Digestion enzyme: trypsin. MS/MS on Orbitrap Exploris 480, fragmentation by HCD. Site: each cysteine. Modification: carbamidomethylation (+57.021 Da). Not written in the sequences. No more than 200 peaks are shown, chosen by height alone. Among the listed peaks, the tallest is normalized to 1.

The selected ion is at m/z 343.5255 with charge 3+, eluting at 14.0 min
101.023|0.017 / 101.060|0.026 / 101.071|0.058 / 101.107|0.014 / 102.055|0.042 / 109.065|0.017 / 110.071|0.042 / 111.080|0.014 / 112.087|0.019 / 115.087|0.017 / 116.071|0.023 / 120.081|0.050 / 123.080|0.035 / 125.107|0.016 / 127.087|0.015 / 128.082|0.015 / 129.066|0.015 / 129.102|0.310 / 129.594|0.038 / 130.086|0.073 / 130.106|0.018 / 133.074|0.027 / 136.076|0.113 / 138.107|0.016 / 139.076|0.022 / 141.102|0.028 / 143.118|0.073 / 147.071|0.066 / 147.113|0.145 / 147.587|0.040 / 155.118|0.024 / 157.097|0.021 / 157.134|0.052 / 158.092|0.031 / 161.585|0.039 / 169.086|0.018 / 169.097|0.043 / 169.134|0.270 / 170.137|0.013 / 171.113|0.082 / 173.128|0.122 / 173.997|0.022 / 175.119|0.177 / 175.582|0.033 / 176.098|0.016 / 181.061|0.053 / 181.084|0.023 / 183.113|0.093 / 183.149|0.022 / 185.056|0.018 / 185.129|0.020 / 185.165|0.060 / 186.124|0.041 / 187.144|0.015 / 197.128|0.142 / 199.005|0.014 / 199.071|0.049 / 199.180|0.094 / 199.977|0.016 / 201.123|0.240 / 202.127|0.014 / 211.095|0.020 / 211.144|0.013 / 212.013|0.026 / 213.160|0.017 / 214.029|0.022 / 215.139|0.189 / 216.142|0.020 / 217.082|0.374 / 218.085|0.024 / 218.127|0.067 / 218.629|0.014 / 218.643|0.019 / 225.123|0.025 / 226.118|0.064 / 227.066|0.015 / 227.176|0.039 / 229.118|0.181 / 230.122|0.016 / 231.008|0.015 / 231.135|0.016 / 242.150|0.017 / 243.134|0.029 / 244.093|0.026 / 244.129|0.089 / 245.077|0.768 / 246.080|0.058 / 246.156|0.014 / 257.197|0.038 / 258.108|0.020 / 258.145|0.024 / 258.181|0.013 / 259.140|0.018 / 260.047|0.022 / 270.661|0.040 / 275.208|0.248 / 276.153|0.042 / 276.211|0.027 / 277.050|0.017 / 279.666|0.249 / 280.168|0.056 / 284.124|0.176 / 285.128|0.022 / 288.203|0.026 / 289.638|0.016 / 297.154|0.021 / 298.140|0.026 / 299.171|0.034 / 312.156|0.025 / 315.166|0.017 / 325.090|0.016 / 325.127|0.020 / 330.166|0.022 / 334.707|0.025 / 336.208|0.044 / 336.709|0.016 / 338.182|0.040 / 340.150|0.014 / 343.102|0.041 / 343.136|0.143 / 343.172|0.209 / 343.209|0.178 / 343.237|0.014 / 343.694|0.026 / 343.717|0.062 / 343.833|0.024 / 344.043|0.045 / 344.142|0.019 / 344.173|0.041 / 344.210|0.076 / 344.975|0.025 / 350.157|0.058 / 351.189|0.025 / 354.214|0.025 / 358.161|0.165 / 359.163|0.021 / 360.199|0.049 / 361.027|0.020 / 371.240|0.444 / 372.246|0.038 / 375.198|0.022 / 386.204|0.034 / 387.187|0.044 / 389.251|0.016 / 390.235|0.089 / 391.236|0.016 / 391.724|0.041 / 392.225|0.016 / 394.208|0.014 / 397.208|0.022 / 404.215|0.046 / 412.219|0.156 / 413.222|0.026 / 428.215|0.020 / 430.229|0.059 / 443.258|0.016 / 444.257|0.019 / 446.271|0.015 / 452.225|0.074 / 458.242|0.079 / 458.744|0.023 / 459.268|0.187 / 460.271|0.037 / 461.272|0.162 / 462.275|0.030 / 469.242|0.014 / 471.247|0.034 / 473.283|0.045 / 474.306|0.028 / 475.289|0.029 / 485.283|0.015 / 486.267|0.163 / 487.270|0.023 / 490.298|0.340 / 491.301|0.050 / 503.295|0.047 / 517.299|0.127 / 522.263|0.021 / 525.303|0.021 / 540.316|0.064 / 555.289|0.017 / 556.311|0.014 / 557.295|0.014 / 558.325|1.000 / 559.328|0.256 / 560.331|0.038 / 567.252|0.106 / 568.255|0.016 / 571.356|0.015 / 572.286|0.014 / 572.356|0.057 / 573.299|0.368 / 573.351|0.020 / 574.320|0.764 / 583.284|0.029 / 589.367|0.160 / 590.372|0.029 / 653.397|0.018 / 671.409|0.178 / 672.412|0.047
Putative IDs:
1. LDQ(deam)LPADKK (99%)
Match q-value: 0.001; Measured neutral mass: 1027.555 Da; Order taken from the database: none
Peak assignments:
147.11	y1
275.21	y2
138.11	y2 2+
390.24	y3
461.27	y4
558.33	y5
279.67	y5 2+
671.41	y6
336.21	y6 2+
458.24	y8 2+
229.12	b2
358.16	b3
471.25	b4
129.10	y1-H2O
130.09	y1-NH3
257.20	y2-H2O
258.18	y2-NH3
129.59	y2-NH3 2+
443.26	y4-H2O
540.32	y5-H2O
270.66	y5-H2O 2+
653.40	y6-H2O
391.72	y7-H2O 2+
340.15	b3-H2O
201.12	a2
330.17	a3
284.12	internal PAD
315.17	internal ADK
397.21	internal LPAD
412.22	internal PADK
101.11	K immonium
130.11	y1-H2O iso1
202.13	a2 iso1
230.12	b2 iso1
276.21	y2 iso1
280.17	y5 2+ iso1
285.13	internal PAD iso1
336.71	y6 2+ iso1
359.16	b3 iso1
391.24	y3 iso1
392.23	y7-H2O 2+ iso1
413.22	internal PADK iso1
458.74	y8 2+ iso1
462.28	y4 iso1
559.33	y5 iso1
560.33	y5 iso2
672.41	y6 iso1